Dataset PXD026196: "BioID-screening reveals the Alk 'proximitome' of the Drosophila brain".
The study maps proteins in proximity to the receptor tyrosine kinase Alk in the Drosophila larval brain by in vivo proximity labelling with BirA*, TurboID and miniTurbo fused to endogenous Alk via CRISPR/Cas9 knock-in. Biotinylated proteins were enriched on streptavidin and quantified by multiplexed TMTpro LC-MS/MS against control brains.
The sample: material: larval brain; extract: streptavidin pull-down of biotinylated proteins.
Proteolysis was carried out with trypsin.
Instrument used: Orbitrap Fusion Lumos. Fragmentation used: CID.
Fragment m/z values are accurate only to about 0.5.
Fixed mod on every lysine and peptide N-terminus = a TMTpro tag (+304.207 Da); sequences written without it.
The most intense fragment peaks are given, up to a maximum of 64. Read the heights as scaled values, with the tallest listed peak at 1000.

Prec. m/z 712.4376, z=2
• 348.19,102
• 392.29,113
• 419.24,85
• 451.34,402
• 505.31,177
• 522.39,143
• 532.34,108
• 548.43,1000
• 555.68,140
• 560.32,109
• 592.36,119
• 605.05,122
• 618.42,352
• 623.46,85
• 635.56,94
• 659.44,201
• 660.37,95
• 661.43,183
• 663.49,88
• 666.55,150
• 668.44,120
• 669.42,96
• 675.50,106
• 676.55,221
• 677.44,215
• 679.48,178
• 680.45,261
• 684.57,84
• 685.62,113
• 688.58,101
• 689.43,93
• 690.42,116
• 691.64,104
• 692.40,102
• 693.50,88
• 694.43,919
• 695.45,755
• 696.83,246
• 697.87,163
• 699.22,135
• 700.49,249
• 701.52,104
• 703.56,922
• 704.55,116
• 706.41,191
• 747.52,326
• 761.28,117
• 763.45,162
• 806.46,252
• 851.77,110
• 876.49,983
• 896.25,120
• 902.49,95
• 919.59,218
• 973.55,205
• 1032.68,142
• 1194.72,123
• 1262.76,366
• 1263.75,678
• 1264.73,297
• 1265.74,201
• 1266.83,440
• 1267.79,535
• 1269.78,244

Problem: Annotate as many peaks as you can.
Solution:
| m/z | ion |
|---|---|
| 451.34 | y1 +K |
| 548.43 | y2 +P |
| 677.44 | y3 +E |
| 806.46 | y4 +E |
| 919.59 | y5 +L |
| 1032.68 | y6 +L |
| 392.29 | b1 +S |
| 505.31 | b2 +L |
| 618.42 | b3 +L |
| 747.52 | b4 +E |
| 876.49 | b5 +E |
| 973.55 | b6 +P |
| 659.44 | y3-H2O |
| 703.56 | p-H2O++ |

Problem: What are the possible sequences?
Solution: SLLEEPK (99%)

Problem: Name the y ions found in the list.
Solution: y1, y2, y3, y4, y5 and y6.

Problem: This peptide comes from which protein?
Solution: Kismet, isoform C (kis, B7Z002), residues 1031 to 1037.

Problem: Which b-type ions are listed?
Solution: b1, b2, b3, b4, b5 and b6.

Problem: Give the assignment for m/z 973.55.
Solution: The peak at m/z 973.55 is assigned to b6, which represents the first 6 residues (SLLEEP), charge 1+.